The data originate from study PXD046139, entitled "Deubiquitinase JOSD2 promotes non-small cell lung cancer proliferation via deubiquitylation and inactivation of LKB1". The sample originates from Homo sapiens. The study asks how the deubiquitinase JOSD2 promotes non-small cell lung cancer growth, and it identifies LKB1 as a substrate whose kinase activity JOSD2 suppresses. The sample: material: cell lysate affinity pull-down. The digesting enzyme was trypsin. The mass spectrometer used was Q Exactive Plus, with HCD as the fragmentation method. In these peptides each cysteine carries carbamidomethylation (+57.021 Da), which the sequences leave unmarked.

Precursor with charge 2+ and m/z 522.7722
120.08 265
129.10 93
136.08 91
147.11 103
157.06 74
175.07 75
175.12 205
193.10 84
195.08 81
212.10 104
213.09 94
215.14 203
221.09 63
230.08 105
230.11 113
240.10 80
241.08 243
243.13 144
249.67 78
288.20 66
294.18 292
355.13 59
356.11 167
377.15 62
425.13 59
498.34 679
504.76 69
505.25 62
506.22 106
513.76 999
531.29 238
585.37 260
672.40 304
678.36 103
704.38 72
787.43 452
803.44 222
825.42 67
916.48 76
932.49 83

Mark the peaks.
  175.12 y1 +R
  288.20 y2 +L
  498.34 y4 +PL
  249.67 y4^2+
  585.37 y5 +S
  672.40 y6 +S
  787.43 y7 +D
  916.48 y8 +E
  240.10 b2-18
  241.08 b2-17
  355.13 b3-18
  356.11 b3-17
  230.11 a2
  513.76 p-18^2+
  157.06 int. SS-18
  175.07 int. SS

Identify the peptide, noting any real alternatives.
QEDSSPLLR (99%)

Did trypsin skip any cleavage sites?
Missed sites: 0.

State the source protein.
Probable ATP-dependent RNA helicase DDX41 (DDX41, Q9UJV9), residues 285 to 293.

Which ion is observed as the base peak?
You are looking at p-18^2+ at m/z 513.76, which corresponds to the whole peptide after loss of water.

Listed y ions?
y1, y2, y4, y5, y6, y7 and y8.